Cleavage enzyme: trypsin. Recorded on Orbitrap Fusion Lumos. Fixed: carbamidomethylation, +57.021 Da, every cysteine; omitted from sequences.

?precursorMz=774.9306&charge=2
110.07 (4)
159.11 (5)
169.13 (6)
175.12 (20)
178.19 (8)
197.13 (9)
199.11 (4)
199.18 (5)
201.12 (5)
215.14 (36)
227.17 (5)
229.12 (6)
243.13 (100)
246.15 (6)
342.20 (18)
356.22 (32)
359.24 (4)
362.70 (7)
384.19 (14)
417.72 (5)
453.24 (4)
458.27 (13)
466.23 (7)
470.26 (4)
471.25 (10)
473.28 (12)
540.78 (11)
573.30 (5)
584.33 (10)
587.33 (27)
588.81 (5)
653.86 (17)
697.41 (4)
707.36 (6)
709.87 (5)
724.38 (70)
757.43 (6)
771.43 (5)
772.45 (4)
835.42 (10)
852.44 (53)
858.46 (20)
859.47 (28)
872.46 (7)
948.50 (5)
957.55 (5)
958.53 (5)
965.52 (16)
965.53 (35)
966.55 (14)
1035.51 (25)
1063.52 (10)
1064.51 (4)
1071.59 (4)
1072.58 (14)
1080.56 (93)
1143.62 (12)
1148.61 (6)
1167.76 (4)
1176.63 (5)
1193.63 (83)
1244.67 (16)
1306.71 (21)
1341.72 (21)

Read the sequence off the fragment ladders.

Precursor record: m/z 774.9306 | charge 2+ | neutral mass 1547.847 Da.

Starting from water plus a proton (19.018), the y series reads from the C-terminus:
y1 175.12: +156.10 = R
y2 246.15: +71.03 = A
y3 359.24: +113.09 = L/I
y4 473.28: +114.04 = N
y5 587.33: +114.05 = N
y6 724.38: +137.05 = H
y7 852.44: +128.06 = Q
y8 965.53: +113.09 = L/I
y9 1080.56: +115.03 = D
y10 1193.63: +113.07 = L/I
y11 1306.71: +113.08 = L/I
The whole peptide (MH+) lies 242.14 above the last y ion, matching perhaps E + L/I, or K + N (order unknown)

b-ion series, N-terminus onward, starting at 1.007 (a proton):
b2 243.13: +242.12 = perhaps E + L/I, or K + N (order unknown)
b3 356.22: +113.09 = L/I
b5 584.33: +228.11 = perhaps D + L/I, or E + V, or M + P (order unknown)
b6 697.41: +113.08 = L/I

What the steps support is (242.12 Da)LLDLQHNNLAR; they leave the rest open. Mass does not tell L from I, so L stands for either.

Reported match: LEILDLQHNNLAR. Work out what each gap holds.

Gap 242.12 -> LE (242.127)
The whole peptide comes to 1547.842 Da, against 1547.847 measured.

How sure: very strong
Peak annotations:
110.07  imm. H
175.12  y1
199.18  int IL-CO
201.12  int LD-CO
215.14  a2
227.17  int IL
229.12  int LD
243.13  b2
246.15  y2
342.20  int ILD
356.22  b3
359.24  y3
362.70  y6(2+)
470.26  int LDLQ
471.25  int EILD
473.28  y4
540.78  y9(2+)
584.33  b5
587.33  y5
588.81  y10-NH3(2+)
653.86  y11(2+)
697.41  b6
707.36  y6-NH3
709.87  y12-NH3(2+)
724.38  y6
835.42  y7-NH3
852.44  y7
948.50  y8-NH3
965.53  y8
1063.52  y9-NH3
1080.56  y9
1193.63  y10
1306.71  y11